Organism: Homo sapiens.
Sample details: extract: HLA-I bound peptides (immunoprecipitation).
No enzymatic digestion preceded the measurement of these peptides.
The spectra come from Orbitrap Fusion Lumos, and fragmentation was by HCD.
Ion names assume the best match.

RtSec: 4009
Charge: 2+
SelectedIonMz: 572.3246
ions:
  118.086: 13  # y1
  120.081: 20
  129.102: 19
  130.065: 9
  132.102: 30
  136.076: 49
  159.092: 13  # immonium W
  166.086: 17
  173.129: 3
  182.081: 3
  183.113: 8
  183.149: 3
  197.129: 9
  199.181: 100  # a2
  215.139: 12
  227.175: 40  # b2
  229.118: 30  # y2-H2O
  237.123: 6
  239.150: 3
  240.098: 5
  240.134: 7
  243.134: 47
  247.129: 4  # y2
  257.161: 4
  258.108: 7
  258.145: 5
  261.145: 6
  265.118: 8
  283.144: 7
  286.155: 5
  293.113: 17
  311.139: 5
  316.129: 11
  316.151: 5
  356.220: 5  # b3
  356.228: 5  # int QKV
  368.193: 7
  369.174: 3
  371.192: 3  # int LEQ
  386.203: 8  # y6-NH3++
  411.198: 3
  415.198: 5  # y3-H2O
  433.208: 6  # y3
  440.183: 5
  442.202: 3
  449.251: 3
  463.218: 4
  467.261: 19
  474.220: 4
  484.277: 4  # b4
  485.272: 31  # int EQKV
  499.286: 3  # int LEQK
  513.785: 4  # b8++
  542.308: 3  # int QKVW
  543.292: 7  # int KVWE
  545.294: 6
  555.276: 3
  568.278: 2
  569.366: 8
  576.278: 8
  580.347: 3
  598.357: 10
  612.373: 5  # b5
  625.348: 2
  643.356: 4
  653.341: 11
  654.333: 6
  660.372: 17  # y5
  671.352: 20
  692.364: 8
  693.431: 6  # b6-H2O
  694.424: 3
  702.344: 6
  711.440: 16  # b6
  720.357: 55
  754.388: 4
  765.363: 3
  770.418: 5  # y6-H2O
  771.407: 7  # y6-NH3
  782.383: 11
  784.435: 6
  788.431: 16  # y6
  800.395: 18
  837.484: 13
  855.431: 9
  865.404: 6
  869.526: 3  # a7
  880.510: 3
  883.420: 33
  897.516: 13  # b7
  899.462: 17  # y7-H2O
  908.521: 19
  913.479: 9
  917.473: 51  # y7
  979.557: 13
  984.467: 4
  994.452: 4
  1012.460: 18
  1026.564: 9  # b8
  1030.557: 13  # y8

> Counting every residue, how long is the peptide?
The peptide has 9 residues.

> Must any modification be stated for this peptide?
No modifications to list.

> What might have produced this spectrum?
LLEQKVWEV (99%)
Probably co-isolated: KESEVFYEL [z=2] - y1 (132.102); b2 (258.145); y2 (261.145); b4 (474.220); b6 (720.357); b7 (883.420); b8 (1012.460)